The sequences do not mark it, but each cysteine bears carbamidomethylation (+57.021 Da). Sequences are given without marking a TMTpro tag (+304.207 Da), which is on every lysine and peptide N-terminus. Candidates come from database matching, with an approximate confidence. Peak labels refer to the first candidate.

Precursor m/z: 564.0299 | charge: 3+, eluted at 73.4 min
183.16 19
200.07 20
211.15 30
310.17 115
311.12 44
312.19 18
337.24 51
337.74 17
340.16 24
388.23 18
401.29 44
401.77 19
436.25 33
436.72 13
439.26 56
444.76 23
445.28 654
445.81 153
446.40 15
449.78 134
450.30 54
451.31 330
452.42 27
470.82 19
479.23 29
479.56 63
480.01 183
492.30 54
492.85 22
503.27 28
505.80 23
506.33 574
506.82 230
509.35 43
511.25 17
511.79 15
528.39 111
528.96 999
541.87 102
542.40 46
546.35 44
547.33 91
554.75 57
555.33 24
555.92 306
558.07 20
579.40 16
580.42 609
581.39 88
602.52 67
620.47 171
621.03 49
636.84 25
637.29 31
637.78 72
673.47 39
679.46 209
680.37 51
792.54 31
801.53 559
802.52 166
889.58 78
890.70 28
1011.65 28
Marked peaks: {"451.31": "y_1+ +K", "580.42": "y_2+ +E", "679.46": "y_3+ +V", "792.54": "y_4+ +L", "889.58": "y_5+ +P", "445.28": "y_5++", "509.35": "y_6++ +Q", "503.27": "b_2+ +VV", "602.52": "b_3+ +V", "673.47": "b_4+ +A", "801.53": "b_5+ +Q", "401.29": "b_5++", "449.78": "b_6++ +P", "1011.65": "b_7+ +L", "506.33": "b_7++", "555.92": "b_8++ +V", "620.47": "b_9++ +E", "547.33": "b_8-H2O++ or b_8-NH3++", "452.42": "y_1+ isotope", "581.39": "y_2+ isotope", "680.37": "y_3+ isotope", "802.52": "b_5+ isotope", "890.70": "y_5+ isotope"}
Match: VVVAQPLVEK
Reliability: 99%
Not ruled out: none in contention
Formula: C66[13C]14H138N14[15N]4O20; Monoisotopic mass: 1689.0686 Da; Mass error: -0.4 ppm; Share of listed intensity explained: 59%; Bonds covered: 8 of 9; Neutral mass: 1689.068 Da

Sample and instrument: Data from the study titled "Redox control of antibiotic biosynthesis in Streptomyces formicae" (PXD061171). Sample from Streptomyces formicae. Conditions of this sample: material: whole-cell biomass; medium: SFM agar; time: 5 days growth. Digestion protease: trypsin. Precursors were fragmented using CID; instrument: Orbitrap Eclipse. Fragment tolerance: 0.5 m/z.